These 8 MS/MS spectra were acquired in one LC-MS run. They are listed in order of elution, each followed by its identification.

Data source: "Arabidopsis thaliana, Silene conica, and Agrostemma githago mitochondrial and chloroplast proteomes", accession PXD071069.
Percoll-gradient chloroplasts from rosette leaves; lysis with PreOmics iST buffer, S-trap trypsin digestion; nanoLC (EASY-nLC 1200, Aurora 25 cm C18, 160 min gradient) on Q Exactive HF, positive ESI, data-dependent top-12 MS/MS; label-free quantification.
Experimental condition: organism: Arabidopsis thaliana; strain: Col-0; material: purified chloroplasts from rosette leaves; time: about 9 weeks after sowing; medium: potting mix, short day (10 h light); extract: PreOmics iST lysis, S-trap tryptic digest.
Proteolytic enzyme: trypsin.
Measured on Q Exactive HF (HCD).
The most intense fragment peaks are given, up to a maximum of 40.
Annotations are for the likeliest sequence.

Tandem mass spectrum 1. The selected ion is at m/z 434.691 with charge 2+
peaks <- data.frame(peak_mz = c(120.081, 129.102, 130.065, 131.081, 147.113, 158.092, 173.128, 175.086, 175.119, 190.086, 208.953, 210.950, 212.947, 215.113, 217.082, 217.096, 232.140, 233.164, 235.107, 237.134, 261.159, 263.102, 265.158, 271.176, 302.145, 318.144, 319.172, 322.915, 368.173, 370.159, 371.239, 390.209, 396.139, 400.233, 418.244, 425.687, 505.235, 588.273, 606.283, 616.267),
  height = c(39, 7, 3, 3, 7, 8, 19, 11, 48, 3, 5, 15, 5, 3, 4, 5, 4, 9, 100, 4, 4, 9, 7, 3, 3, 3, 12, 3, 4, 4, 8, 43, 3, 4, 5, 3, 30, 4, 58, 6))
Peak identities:
- y1 +R, 175.119
- y2 +G, 232.140
- y3 +S, 319.172
- y4 +A, 390.209
- y5 +D, 505.235
- y6 +T, 606.283
- b2 +DF, 263.102
- y1-NH3, 158.092
- y2-NH3, 215.113
- y3-NH3, 302.145
- y6-H2O, 588.273
- y7-H2O^2, 368.173
- a2, 235.107
- parent-H2O^2, 425.687
- int(TD), 217.082
- immonium F, 120.081
Leading candidate: DFTDASGR
Est. probability: 0.90
Competing matches: none close
PTMs: none

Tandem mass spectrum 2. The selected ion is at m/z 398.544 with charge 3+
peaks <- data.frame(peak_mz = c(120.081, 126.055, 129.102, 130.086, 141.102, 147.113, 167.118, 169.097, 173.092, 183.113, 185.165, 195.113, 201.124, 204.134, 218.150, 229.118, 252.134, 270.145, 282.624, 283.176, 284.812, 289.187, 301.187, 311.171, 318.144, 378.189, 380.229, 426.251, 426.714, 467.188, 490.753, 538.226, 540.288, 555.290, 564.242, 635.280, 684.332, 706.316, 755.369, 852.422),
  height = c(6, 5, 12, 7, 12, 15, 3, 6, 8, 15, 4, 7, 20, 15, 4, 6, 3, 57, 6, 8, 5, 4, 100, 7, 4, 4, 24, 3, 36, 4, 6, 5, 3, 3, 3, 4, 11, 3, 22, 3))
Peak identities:
- y1 +K, 147.113
- y2 +A, 218.150
- y3 +A, 289.187
- y4 +H, 426.251
- y5 +E, 555.290
- y6 +E, 684.332
- y7 +A, 755.369
- y7^2, 378.189
- y8 +P, 852.422
- y8^2, 426.714
- y8^3, 284.812
- b2 +EV, 229.118
- y1-H2O, 129.102
- y1-NH3, 130.086
- a2, 201.124
- int(AEEH), 467.188
- int(PAEEH), 564.242
- int(PAEEHA), 635.280
Leading candidate: EVIPAEEHAAK
Est. probability: 0.99
Competing matches: none close
PTMs: none

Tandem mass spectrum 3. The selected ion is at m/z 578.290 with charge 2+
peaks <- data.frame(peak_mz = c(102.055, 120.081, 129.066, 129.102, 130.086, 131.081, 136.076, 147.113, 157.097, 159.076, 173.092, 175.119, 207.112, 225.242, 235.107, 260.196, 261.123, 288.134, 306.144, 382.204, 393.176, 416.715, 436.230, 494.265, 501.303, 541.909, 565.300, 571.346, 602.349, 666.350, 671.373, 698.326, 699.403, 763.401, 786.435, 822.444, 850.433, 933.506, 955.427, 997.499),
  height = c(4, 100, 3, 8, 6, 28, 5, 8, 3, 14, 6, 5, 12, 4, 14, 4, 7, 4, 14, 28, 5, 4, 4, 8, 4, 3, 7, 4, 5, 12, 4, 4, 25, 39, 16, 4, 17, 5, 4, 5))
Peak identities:
- y1 +K, 147.113
- y2 +L, 260.196
- y4 +SM(ox), 494.265
- y5 +A, 565.300
- y6 +T, 666.350
- y7 +P, 763.401
- y7^2, 382.204
- y8 +S, 850.433
- y9 +F, 997.499
- b2 +SA, 159.076
- b3 +F, 306.144
- b4 +S, 393.176
- y1-H2O, 129.102
- y1-NH3, 130.086
- y5-CH4SO, 501.303
- y6-CH4SO, 602.349
- y7-CH4SO, 699.403
- y8-CH4SO, 786.435
- y8-H2O^2, 416.715
- y9-CH4SO, 933.506
- b3-H2O, 288.134
- a2, 131.081
- int(TA), 173.092
- int(FS-CO), 207.112
- int(FS), 235.107
- immonium F, 120.081
Leading candidate: SAFSPTASM(ox)LK
Est. probability: 0.99
Competing matches: none close
PTMs: oxidation on M9

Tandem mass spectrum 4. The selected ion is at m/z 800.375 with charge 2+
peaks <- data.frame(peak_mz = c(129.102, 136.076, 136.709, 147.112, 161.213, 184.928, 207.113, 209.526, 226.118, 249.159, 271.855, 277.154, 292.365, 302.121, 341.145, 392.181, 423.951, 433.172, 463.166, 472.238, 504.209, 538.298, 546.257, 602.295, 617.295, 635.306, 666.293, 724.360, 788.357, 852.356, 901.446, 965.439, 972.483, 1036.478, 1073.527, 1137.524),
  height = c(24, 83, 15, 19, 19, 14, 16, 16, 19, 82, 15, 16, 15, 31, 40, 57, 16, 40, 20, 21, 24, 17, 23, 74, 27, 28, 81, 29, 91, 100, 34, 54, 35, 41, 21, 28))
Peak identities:
- y1 +K, 147.112
- y6, 666.293
- y8 +GE, 852.356
- y9 +I, 965.439
- y10 +A, 1036.478
- y11 +T, 1137.524
- b2 +IY, 277.154
- b3 +D, 392.181
- b6 +ATA, 635.306
- y1-H2O, 129.102
- y6-CH4SO, 602.295
- y8-CH4SO, 788.357
- y9-CH4SO, 901.446
- y10-CH4SO, 972.483
- y11-CH4SO, 1073.527
- b5-H2O, 546.257
- b6-H2O, 617.295
- a2, 249.159
- int(PM(ox)AM(ox)), 463.166
- immonium Y, 136.076
Leading candidate: IYDATAIGEPM(ox)AM(ox)GK
Est. probability: 0.99
Competing matches: none close
PTMs: oxidation on M11 and oxidation on M13

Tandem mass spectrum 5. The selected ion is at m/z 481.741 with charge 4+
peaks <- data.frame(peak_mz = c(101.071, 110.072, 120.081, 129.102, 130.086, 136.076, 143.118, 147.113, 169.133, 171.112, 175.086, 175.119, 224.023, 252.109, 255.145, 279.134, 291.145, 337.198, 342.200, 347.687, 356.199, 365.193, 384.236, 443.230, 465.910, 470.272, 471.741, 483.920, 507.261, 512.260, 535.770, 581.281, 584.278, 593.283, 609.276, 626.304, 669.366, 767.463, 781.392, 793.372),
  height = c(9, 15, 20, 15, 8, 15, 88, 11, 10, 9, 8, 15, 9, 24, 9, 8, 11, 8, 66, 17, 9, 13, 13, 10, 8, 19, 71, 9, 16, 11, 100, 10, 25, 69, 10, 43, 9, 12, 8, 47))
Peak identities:
- y1 +R, 175.119
- y4 +PTP, 470.272
- y6^2 +GR, 342.200
- y8^2 +SD, 443.230
- y9^2 +G, 471.741
- y10^2 +A, 507.261
- y11^2 +G, 535.770
- y12^2 +D, 593.283
- b3 +GGH, 252.109
- b4 +I, 365.193
- b5 +F, 512.260
- b6 +N, 626.304
- y2-NH3, 255.145
- y7-NH3, 781.392
- y12-H2O^2, 584.278
- b6-NH3, 609.276
- a4, 337.198
- immonium H, 110.072
- immonium F, 120.081
Leading candidate: GGHIFNIDGAGSDGRPTPR
Est. probability: 0.99
Competing matches: none close
PTMs: none

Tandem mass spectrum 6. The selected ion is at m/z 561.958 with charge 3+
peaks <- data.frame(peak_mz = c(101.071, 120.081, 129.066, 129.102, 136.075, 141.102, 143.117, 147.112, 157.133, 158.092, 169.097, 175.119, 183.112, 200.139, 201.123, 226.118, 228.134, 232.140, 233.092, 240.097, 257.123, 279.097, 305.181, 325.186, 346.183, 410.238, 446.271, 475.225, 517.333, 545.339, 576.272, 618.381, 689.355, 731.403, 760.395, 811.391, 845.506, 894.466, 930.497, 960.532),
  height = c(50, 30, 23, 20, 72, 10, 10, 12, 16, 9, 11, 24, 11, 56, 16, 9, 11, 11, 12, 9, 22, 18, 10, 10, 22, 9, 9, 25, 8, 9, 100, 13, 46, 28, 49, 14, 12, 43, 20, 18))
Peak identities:
- y1 +R, 175.119
- y2 +G, 232.140
- y3 +N, 346.183
- y4 +E, 475.225
- y5 +T, 576.272
- y6 +I, 689.355
- y7 +A, 760.395
- y9 +GL, 930.497
- b2 +GA, 129.066
- b3 +Q, 257.123
- b9, 811.391
- y1-NH3, 158.092
- b3-NH3, 240.097
- a2, 101.071
- int(PA-CO), 141.102
- int(PA), 169.097
- int(LS-H2O), 183.112
- int(LS), 201.123
- int(PAG), 226.118
- int(PAGLA), 410.238
Leading candidate: GAQLSEPAGLAITENGR
Est. probability: 0.99
Competing matches: none close
PTMs: none

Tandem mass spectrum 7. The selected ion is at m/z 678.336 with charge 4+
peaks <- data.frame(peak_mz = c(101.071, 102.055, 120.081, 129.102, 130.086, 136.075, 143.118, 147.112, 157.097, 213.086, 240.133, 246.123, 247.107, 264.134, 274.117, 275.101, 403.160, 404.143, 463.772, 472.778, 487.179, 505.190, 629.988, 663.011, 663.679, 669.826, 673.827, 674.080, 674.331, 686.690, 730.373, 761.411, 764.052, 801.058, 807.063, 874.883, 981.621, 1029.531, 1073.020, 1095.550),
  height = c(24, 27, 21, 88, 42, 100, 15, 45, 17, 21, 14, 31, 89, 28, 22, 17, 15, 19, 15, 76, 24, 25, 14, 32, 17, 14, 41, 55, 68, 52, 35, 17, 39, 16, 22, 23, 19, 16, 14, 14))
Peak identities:
- y1 +K, 147.112
- y8^2, 472.778
- y16^3, 629.988
- y17^3 +V, 663.011
- y18^2 +A, 1029.531
- y18^3, 686.690
- y19^3 +M, 730.373
- y20^3 +T, 764.052
- y21^3 +E, 807.063
- y1-H2O, 129.102
- y1-NH3, 130.086
- y8-H2O^2, 463.772
- b2-H2O, 274.117
- b2-NH3, 275.101
- b3-H2O, 403.160
- b3-NH3, 404.143
- b4-NH3, 505.190
- b15-H2O^2, 874.883
- a1, 101.071
- a2, 264.134
- parent-H2O^4, 673.827
- parent-NH3^4, 674.080
- int(PD), 213.086
- immonium E, 102.055
- immonium Y, 136.075
- parent-NH3^4 13C, 674.331
Leading candidate: QYETMAVLRPDMSEDERLGLTQK
Est. probability: 0.90
Competing matches: none close
PTMs: none

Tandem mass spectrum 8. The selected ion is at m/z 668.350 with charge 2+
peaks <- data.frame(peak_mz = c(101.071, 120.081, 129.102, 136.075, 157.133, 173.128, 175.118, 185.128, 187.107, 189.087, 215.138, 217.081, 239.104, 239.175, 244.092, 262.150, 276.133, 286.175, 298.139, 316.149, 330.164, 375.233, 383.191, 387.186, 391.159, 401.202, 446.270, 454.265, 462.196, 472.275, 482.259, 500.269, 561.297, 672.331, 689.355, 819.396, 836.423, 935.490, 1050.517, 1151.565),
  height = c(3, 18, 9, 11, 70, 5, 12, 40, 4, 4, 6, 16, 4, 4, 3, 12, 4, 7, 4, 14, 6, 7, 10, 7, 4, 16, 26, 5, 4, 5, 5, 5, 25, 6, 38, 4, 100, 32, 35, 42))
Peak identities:
- y1 +R, 175.118
- y2 +S, 262.150
- y3 +I, 375.233
- y4 +A, 446.270
- y5 +D, 561.297
- y6 +Q, 689.355
- y7 +F, 836.423
- y8 +V, 935.490
- y9 +D, 1050.517
- y10 +T, 1151.565
- b2 +AL, 185.128
- b3 +T, 286.175
- b4 +D, 401.202
- b5 +V, 500.269
- y6-NH3, 672.331
- y7-NH3, 819.396
- b4-H2O, 383.191
- b5-H2O, 482.259
- a2, 157.133
- a5, 472.275
- int(TD-CO), 189.087
- int(LT), 215.138
- int(TD), 217.081
- int(QD), 244.092
- int(FQ), 276.133
- int(TDV-H2O), 298.139
- int(TDV), 316.149
- int(LTD), 330.164
- int(DAIS), 387.186
- int(FQD), 391.159
- int(FQDA), 462.196
- immonium Q, 101.071
- immonium F, 120.081
Leading candidate: ALTDVFQDAISR
Est. probability: 0.99
Competing matches: none close
PTMs: none